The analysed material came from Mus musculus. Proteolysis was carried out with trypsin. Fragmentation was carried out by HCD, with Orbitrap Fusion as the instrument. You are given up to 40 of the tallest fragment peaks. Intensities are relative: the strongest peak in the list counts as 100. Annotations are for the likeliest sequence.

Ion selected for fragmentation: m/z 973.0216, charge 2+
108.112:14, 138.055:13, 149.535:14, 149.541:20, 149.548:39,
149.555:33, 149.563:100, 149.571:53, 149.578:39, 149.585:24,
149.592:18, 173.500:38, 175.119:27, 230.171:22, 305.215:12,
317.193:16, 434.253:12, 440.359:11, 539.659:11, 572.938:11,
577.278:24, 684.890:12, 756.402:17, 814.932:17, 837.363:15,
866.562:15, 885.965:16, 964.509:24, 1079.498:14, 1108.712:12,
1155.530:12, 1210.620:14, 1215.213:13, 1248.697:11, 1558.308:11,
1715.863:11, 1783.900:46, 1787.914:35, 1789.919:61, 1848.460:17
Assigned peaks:
- y1, 175.12
- tag ion, 305.22
- y3, 317.19
- b1, 434.25
- y5, 577.28
- b6++, 684.89
- y10++, 756.40
- b8++, 814.93
- y7, 837.36
- b2, 866.56
- b10++, 885.97
- prec-NH3++, 964.51
- y9, 1079.50
Likeliest peptide: [TMTpro]-EK[TMTpro]LEMEMEAAR (prob. 99%)
Modifications: a TMTpro tag on the N-terminus and a TMTpro tag on K2; Chemical formula: C70[13C]14H143N17[15N]4O26S2; Precursor error: -1.0 ppm; Share of listed intensity explained: 24%; Backbone bonds with an ion: 6 of 10; From protein: Non-POU domain-containing octamer-binding protein (Nono, Q99K48); Residues: 296-306; Protein's organism: Mus musculus; Neutral mass: 1944.029 Da